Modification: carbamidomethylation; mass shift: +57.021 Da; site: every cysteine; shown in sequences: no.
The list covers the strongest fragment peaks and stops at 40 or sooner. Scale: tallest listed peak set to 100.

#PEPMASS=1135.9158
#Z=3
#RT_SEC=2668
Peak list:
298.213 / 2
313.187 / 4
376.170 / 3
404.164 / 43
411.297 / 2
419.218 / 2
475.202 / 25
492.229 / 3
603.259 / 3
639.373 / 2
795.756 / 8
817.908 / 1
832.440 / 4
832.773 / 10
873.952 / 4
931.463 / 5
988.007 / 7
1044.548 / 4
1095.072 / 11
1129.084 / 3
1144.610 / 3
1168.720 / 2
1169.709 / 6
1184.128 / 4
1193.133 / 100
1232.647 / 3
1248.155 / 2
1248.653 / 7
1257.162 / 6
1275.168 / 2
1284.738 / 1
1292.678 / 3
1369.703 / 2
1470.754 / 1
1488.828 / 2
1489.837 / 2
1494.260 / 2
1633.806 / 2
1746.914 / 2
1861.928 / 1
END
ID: SGQ(deam)KCFLAQPVTLLDIYTHWQQTSELGRK
Assignment confidence: more likely than not
Other possibilities: SGQKCFLAQPVTLLDIYTHWQQTSELGRK with an M+1 precursor [less likely]
Protein: Treacle protein (TCOF1, Q13428)
Location: 34-62
Peak labels for the first candidate: LAQ internal 313.187, CFLA internal 492.229, PVTLLD internal 639.373, y14++ 873.952, y15++ 931.463, y16++ 988.007, y17++ 1044.548, y18++ 1095.072, y19++ 1144.610, y20-H2O++ 1184.128, y20++ 1193.133, y10+ 1232.647, y21-H2O++ 1248.155, y21-NH3++ 1248.653, y21++ 1257.162, y22++ 1292.678, y11+ 1369.703, y12+ 1470.754, y25-NH3++ 1494.260, y13+ 1633.806, y14+ 1746.914, y15+ 1861.928

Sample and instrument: Organism of origin: Homo sapiens. Recorded for this sample: strain: HEK293T; material: cells; treatment: control immunoprecipitation. Peptides were fragmented with HCD.